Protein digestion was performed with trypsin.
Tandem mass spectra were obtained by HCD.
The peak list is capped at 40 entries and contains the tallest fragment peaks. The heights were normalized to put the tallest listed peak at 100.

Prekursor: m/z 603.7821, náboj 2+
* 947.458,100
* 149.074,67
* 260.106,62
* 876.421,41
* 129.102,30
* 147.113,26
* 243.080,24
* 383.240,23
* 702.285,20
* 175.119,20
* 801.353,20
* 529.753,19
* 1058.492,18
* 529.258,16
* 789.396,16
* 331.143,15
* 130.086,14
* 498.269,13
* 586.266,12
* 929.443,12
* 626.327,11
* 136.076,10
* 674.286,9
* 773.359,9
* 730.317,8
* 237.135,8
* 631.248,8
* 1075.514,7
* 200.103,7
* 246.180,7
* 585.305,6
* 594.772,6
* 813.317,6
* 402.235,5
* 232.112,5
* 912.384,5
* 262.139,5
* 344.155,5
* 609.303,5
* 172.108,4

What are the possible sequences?
MQASYQDHVK
Estimated confidence: high

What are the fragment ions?
y1-H2O 129.102; y1-NH3 130.086; immonium Y 136.076; y1 147.113; QA-CO internal 172.108; QA internal 200.103; a2 232.112; HV internal 237.135; b2-NH3 243.080; y2 246.180; b2 260.106; b3 331.143; y3 383.240; y4 498.269; y9-H2O++ 529.258; y9-NH3++ 529.753; parent-H2O++ 594.772; y5-NH3 609.303; y5 626.327; y6 789.396; y7 876.421; y8-H2O 929.443; y8 947.458; y9-NH3 1058.492; y9 1075.514

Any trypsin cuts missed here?
Missed cleavages: none.